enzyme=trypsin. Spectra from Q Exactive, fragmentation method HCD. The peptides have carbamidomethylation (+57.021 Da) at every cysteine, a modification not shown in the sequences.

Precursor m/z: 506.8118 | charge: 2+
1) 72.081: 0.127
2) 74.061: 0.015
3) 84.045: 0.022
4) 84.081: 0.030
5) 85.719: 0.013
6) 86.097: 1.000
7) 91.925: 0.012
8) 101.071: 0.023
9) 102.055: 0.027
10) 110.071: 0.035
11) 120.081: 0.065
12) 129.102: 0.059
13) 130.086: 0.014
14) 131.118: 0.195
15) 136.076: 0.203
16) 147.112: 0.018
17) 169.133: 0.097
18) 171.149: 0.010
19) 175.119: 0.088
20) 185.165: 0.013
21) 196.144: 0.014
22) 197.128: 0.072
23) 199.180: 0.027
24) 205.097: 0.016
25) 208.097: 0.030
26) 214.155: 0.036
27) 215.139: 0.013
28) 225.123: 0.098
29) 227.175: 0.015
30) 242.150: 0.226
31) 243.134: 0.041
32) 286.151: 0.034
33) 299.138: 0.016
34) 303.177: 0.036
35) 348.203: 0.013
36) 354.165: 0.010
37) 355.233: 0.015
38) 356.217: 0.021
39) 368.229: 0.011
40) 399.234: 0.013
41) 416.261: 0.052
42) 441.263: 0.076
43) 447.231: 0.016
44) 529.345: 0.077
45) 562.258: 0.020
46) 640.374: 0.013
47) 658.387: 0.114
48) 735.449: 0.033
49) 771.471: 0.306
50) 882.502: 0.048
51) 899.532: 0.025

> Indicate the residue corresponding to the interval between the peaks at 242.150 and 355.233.
With a residue mass of 113.084, leucine or isoleucine (L/I) matches the gap of 113.083.

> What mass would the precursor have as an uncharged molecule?
The value is 1011.609 Da, the product of (m/z − 1.00728) and 2.

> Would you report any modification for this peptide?
None to report.

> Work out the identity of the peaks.
immonium E-H2O	84.045
immonium L/I	86.097
immonium Q	101.071
immonium E	102.055
y1	175.119
int(II-CO)	199.180
a2	214.155
int(LE-CO)	215.139
b2-NH3	225.123
int(II)	227.175
b2	242.150
int(LE)	243.134
y2-NH3	286.151
y2	303.177
b3	355.233
int(LEI)	356.217
y3-NH3	399.234
y3	416.261
y7-H2O++	441.263
y4	529.345
y5-H2O	640.374
y5	658.387
y6	771.471
y7-NH3	882.502
y7	899.532

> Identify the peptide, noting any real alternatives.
{"IQLEIIQR": "99%"}

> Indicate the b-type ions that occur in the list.
b2 and b3.